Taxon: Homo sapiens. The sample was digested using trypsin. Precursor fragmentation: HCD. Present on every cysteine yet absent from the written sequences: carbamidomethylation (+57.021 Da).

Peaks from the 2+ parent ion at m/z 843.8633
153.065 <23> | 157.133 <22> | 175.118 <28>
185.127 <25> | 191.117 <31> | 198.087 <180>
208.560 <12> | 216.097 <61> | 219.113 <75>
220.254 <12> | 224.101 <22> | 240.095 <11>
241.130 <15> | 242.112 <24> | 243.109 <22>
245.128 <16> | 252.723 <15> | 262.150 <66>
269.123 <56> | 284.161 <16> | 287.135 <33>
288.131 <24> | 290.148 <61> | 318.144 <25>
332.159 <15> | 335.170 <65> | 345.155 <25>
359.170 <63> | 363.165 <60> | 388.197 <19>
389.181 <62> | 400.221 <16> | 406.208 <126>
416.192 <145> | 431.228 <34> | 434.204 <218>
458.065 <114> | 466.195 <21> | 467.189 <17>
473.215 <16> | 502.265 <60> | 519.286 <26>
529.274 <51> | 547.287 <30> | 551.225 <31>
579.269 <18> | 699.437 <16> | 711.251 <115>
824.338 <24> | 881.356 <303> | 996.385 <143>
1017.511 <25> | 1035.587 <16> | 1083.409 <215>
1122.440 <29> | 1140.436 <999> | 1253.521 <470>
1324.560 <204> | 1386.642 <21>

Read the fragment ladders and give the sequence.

Neutral mass 1685.712 Da (precursor m/z 843.8633, 2+).

y series from the C-terminal end, starting value H2O + H+ (19.018):
y1 175.118: +156.100 = R
y2 262.150: +87.032 = S
y4 551.225: +289.075 = tentatively C(+57.02) + E, order unknown
y5 711.251: +160.026 = C(+57.02)
y6 824.338: +113.087 = L/I
y7 881.356: +57.018 = G
y8 996.385: +115.029 = D
y9 1083.409: +87.024 = S
y10 1140.436: +57.027 = G
y11 1253.521: +113.085 = L/I
y12 1324.560: +71.039 = A
The whole peptide (MH+) lies 362.16 above the last y ion, matching a gap that this step does not resolve

For the b series, read from the N-terminus and start from a proton (1.007):
b 216.097: +215.090 = tentatively N + T, or Q + S, order unknown
b 363.165: +147.068 = F
b 434.204: +71.039 = A
b 547.287: +113.083 = L/I

Reading, N- to C-terminus: (215.090 Da)FALGSDGLC(289.075 Da)SR (unresolved stretches are given as masses). I and L are not distinguished.

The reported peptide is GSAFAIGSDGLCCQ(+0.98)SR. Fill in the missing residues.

Gap 215.090 -> GSA (215.091)
Gap 289.075 -> C(+57.02)Q(+0.98) (289.073)
Its calculated mass is 1685.714 Da, and the precursor gives 1685.712.

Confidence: 0.99
Peak identities: 157.133 -> int AI-CO, 175.118 -> y1, 185.127 -> int AI, 191.117 -> int AF-CO, 198.087 -> b3-H2O, 216.097 -> b3, 219.113 -> int AF, 262.150 -> y2, 290.148 -> int AFA, 335.170 -> a4, 345.155 -> b4-H2O, 363.165 -> b4, 406.208 -> a5, 416.192 -> b5-H2O, 434.204 -> b5, 529.274 -> b6-H2O, 547.287 -> b6, 551.225 -> y4, 711.251 -> y5, 824.338 -> y6, 881.356 -> y7, 996.385 -> y8, 1083.409 -> y9, 1140.436 -> y10, 1253.521 -> y11, 1324.560 -> y12